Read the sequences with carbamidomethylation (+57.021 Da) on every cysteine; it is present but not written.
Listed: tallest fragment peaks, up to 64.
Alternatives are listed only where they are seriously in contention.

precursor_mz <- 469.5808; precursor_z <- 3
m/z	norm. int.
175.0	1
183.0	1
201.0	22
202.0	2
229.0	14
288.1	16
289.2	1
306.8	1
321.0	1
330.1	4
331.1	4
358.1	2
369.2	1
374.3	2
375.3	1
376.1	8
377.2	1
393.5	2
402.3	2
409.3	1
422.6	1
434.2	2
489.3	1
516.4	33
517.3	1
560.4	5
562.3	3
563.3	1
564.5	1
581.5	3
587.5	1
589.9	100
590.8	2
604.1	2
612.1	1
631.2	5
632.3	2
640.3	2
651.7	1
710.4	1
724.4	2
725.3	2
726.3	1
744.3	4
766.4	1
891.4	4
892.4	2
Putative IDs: {"DLFIDGQSKDIR": "near certain"}
Precursor mass error: +0.3 ppm | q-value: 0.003
What each peak is:
589.9 → y10++
516.4 → y9++
201.0 → a2+
288.1 → y2+
229.0 → b2+
376.1 → b3+
560.4 → b10++
331.1 → b6++
402.3 → y7++
358.1 → b3-H2O+
604.1 → b5+
377.2 → b3+ isotope

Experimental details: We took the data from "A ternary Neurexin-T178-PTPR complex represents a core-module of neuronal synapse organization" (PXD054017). Species in the dataset: Mus musculus and Rattus norvegicus. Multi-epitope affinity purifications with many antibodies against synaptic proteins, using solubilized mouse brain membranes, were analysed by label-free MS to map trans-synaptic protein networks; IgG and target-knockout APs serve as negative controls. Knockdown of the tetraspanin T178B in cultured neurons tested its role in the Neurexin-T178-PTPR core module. The sample: material: brain membrane fraction; treatment: affinity purification with anti-NRX1-3; method: Orbitrap Elite, CID top10. The peptides come from proteins digested with trypsin. Fragment tolerance: 0.5 m/z.